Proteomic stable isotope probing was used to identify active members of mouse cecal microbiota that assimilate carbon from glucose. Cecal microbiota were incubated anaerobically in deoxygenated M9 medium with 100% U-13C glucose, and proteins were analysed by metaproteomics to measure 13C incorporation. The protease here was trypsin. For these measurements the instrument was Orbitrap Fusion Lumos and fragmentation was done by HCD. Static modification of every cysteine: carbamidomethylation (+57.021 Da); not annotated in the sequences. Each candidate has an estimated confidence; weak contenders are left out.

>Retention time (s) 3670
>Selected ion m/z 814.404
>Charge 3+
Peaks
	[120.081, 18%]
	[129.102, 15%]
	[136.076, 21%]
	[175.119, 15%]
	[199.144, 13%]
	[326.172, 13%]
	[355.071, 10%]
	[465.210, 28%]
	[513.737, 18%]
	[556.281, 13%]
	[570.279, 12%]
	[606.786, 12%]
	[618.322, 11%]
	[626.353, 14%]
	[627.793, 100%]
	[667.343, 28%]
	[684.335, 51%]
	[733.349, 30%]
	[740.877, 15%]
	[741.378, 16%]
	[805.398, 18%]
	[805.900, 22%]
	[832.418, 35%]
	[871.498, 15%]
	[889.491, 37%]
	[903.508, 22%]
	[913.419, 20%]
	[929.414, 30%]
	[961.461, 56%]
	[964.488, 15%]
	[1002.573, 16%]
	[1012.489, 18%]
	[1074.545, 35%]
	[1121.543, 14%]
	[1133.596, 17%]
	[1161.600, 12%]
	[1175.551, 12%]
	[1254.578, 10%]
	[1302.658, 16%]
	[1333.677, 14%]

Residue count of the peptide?
Number of residues: 20.

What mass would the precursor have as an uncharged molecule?
Mass (neutral) 2440.190 Da, computed as (m/z − 1.00728) × 3.

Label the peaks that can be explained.
- y1 +R, 175.119
- y5, 618.322
- y6 +D, 733.349
- y7 +V, 832.418
- y8 +E, 961.461
- y9 +L, 1074.545
- y11 +DI, 1302.658
- b7, 929.414
- b7++, 465.210
- b8++ +P, 513.737
- b9++ +I, 570.279
- b10 +D, 1254.578
- b10++, 627.793
- b11++ +I, 684.335
- b12++ +L, 740.877
- b13++ +E, 805.398
- y14-NH3++, 805.900
- b9-H2O, 1121.543
- internal-DPI, 326.172
- imm(Y), 136.076
- b12++ 13C, 741.378

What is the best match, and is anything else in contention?
YRLDHEDPIDILEVDNTEVR (0.99)

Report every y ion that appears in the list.
y1, y5, y6, y7, y8, y9 and y11.

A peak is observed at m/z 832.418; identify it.
Peak at m/z 832.418, assigned y7: the last 7 residues (VDNTEVR), charge 1+.

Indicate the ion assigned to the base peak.
The annotation at m/z 627.793 is b10++, which stands for the first 10 residues (YRLDHEDPID), charge 2+.